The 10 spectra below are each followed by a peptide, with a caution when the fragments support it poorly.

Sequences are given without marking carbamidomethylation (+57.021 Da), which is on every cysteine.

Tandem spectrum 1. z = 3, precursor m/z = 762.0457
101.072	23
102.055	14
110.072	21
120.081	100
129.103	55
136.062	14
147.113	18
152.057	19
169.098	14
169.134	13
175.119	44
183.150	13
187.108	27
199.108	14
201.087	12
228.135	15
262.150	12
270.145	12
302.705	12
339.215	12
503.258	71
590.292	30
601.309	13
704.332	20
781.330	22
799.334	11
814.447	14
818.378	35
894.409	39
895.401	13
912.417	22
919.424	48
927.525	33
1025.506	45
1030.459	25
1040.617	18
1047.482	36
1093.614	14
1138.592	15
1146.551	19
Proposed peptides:
* RLS[Phospho]STSSLLLVQTNNSPGSSR (prob. 40%)
* RLSS[Phospho]TSSLLLVQTNNSPGSSR (prob. 30%)
* RLSST[Phospho]SSLLLVQTNNSPGSSR (prob. 15%)
* RLSSTS[Phospho]SLLLVQTNNSPGSSR (prob. 10%)
The doubt is over which residue is modified.
Ions assigned under the best match: 175.119 is y1, 262.150 is y2, 503.258 is y5, 590.292 is y6, 704.332 is y7, 818.378 is y8, 919.424 is y9, 1047.482 is y10, 1146.551 is y11, 799.334 is b7, 912.417 is b8, 1025.506 is b9, 1138.592 is b10, 1030.459 is y10-NH3, 339.215 is b3-H3PO4, 781.330 is b7-H2O, 814.447 is b8-H3PO4, 894.409 is b8-H2O, 895.401 is b8-NH3, 927.525 is b9-H3PO4, 1040.617 is b10-H3PO4, 228.135 is int(VQ), 101.072 is imm(Q)

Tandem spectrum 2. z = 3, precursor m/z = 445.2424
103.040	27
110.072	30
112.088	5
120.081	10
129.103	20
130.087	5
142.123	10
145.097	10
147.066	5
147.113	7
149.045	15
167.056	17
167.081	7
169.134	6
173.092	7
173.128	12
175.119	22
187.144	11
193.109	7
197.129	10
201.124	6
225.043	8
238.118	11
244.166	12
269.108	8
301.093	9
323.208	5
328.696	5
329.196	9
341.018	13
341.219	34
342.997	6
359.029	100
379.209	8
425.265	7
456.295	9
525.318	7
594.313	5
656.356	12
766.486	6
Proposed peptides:
* LTATT[Phospho]PSLKPPK (prob. 85%)
Ions assigned: 147.113 is y1, 244.166 is y2, 341.219 is y3, 766.486 is y7, 594.313 is b11++, 129.103 is y1-H2O, 130.087 is y1-NH3, 323.208 is y3-H2O, 425.265 is y8-H3PO4++, 197.129 is b2-H2O, 187.144 is a2

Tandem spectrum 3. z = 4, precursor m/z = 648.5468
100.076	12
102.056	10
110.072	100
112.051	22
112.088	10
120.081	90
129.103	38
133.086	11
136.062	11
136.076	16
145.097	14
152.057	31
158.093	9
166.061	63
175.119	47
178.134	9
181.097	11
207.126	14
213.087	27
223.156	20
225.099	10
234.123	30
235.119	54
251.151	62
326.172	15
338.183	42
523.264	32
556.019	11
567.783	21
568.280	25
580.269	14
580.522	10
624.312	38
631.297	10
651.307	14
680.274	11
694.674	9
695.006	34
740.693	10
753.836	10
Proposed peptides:
* IHPDLVAQRHS[Phospho]CDMNLTGYQR (prob. 60%)
Ions assigned: 175.119 is y1, 523.264 is y4, 624.312 is y5, 251.151 is b2, 158.093 is y1-NH3, 223.156 is a2, 326.172 is int(PDL), 110.072 is imm(H), 112.088 is imm(R-NH3), 136.076 is imm(Y)

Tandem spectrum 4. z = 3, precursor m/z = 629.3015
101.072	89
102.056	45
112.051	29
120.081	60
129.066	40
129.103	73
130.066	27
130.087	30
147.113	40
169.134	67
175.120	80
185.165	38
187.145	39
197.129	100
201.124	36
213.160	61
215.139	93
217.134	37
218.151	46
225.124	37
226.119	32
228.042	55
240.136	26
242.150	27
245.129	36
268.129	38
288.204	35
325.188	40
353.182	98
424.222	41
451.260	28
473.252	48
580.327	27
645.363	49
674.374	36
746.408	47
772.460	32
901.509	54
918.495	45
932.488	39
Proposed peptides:
* KNS[Phospho]VTTEQPFVELDAK (prob. 35%)
* KNSVTT[Phospho]EQPFVELDAK (prob. 30%)
* KNSVT[Phospho]TEQPFVELDAK (prob. 25%)
The doubt is over which residue is modified.
Ions assigned under the best match: 147.113 is y1, 218.151 is y2, 674.374 is y6, 918.495 is y8, 129.103 is y1-H2O, 130.087 is y1-NH3, 201.124 is y2-NH3, 226.119 is b2-NH3, 101.072 is imm(Q), 102.056 is imm(E), 120.081 is imm(F)

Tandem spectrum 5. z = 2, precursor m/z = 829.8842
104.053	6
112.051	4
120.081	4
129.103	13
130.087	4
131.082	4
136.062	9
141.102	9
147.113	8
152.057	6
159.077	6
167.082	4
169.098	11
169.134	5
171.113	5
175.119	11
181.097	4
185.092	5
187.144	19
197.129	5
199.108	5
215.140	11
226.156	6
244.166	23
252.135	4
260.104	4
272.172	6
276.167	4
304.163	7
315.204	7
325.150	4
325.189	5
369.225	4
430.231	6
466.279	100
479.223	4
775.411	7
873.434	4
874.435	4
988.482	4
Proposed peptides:
* TLAGMVSGS[Phospho]PPDPPPR (prob. 55%)
* TLAGMVS[Phospho]GSPPDPPPR (prob. 30%)
The doubt is over which residue is modified.
Ions assigned under the best match: 175.119 is y1, 272.172 is y2, 369.225 is y3, 466.279 is y4, 775.411 is y7, 215.140 is b2, 988.482 is y10-H3PO4, 197.129 is b2-H2O, 325.189 is b4-H2O, 187.144 is a2, 104.053 is imm(M)

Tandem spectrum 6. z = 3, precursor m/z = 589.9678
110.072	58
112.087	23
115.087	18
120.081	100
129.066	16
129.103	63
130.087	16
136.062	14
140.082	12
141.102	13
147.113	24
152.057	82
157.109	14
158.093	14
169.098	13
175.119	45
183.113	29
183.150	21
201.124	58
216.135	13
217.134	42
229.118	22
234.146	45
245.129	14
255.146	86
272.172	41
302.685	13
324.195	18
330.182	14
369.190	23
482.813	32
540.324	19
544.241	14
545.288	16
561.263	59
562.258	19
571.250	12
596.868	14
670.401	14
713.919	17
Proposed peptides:
* S[Phospho]SSSFIDIGRPIRPR (prob. 40%)
* SS[Phospho]SSFIDIGRPIRPR (prob. 30%)
* SSS[Phospho]SFIDIGRPIRPR (prob. 25%)
The doubt is over which residue is modified.
Ions assigned under the best match: 175.119 is y1, 272.172 is y2, 482.813 is y8++, 540.324 is y9++, 596.868 is y10++, 670.401 is y11++, 713.919 is y12++, 157.109 is y1-H2O, 158.093 is y1-NH3, 255.146 is y2-NH3, 112.087 is imm(R-NH3), 120.081 is imm(F)

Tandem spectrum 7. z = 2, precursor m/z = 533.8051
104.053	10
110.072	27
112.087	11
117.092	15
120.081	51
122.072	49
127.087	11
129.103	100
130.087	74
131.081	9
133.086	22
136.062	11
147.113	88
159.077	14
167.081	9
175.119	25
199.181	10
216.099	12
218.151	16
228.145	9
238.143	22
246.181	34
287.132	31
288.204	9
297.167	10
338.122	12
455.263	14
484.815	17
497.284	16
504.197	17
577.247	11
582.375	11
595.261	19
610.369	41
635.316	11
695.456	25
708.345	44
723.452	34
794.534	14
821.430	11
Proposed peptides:
* RAS[Phospho]TVLIVK (prob. 90%)
* RAST[Phospho]VLIVK (prob. 5%)
The doubt is over which residue is modified.
Ions assigned under the best match: 147.113 is y1, 246.181 is y2, 228.145 is b2, 595.261 is b5, 708.345 is b6, 821.430 is b7, 129.103 is y1-H2O, 130.087 is y1-NH3, 297.167 is b3-H3PO4, 497.284 is b5-H3PO4, 577.247 is b5-H2O, 610.369 is b6-H3PO4, 723.452 is b7-H3PO4, 484.815 is p-H3PO4++, 112.087 is imm(R-NH3)

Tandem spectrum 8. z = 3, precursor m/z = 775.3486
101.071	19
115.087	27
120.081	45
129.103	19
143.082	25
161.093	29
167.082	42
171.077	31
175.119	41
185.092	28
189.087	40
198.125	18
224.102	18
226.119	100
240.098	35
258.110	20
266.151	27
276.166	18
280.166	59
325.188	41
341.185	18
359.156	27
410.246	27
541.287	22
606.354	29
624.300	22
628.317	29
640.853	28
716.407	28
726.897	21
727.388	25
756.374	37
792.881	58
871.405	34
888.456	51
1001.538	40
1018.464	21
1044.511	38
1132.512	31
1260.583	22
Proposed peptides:
* TSST[Phospho]PSVPQVQNFDQSGAHTR (prob. 45%)
* TSS[Phospho]TPSVPQVQNFDQSGAHTR (prob. 25%)
* TSSTPS[Phospho]VPQVQNFDQSGAHTR (prob. 20%)
* TS[Phospho]STPSVPQVQNFDQSGAHTR (prob. 5%)
The doubt is over which residue is modified.
Ions assigned under the best match: 175.119 is y1, 276.166 is y2, 541.287 is y5, 628.317 is y6, 756.374 is y7, 871.405 is y8, 1018.464 is y9, 1132.512 is y10, 1260.583 is y11, 792.881 is y14++, 189.087 is b2, 171.077 is b2-H2O, 258.110 is b3-H2O, 359.156 is b4-H3PO4, 161.093 is a2, 325.188 is int(VPQ), 101.071 is imm(Q), 120.081 is imm(F)

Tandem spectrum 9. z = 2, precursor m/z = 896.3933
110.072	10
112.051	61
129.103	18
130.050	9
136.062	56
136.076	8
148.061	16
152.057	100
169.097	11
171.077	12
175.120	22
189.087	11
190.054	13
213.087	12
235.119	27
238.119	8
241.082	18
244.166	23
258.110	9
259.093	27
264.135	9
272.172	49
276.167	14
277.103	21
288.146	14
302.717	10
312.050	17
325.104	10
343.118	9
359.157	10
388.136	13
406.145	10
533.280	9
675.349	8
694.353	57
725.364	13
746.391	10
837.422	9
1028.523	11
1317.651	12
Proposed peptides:
* TSTSSTTAS[Phospho]AAAAAAM[Oxidation]APK (prob. 70%)
* TSTSSTT[Phospho]ASAAAAAAM[Oxidation]APK (prob. 10%)
The doubt is over which residue is modified.
Ions assigned under the best match: 244.166 is y2, 533.280 is y5, 675.349 is y7, 746.391 is y8, 189.087 is b2, 129.103 is y1-H2O, 1028.523 is y12-H3PO4, 1317.651 is y15-H3PO4, 171.077 is b2-H2O, 359.157 is b4-H2O

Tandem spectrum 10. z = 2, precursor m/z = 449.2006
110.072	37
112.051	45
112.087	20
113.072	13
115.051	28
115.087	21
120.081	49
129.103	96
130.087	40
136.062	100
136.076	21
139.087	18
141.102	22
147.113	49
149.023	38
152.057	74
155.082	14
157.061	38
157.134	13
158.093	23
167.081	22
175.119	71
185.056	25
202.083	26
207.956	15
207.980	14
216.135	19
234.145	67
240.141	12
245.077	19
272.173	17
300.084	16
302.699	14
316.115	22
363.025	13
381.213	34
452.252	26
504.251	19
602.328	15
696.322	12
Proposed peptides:
* SNDEAFSK (prob. 99%)
Ions assigned: 147.113 is y1, 234.145 is y2, 381.213 is y3, 452.252 is y4, 696.322 is y6, 202.083 is b2, 129.103 is y1-H2O, 130.087 is y1-NH3, 216.135 is y2-H2O, 185.056 is b2-NH3, 300.084 is b3-NH3, 316.115 is int(DEA), 120.081 is imm(F)

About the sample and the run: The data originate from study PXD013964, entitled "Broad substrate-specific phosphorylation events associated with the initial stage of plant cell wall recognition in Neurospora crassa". The specimen is from Neurospora crassa. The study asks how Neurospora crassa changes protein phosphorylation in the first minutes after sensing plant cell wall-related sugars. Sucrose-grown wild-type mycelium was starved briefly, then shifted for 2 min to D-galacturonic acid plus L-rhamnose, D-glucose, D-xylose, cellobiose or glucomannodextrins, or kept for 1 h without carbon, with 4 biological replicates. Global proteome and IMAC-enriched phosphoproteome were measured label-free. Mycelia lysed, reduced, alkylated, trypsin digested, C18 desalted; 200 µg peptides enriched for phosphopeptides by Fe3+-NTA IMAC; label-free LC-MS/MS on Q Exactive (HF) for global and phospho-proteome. The peptides come from proteins digested with trypsin.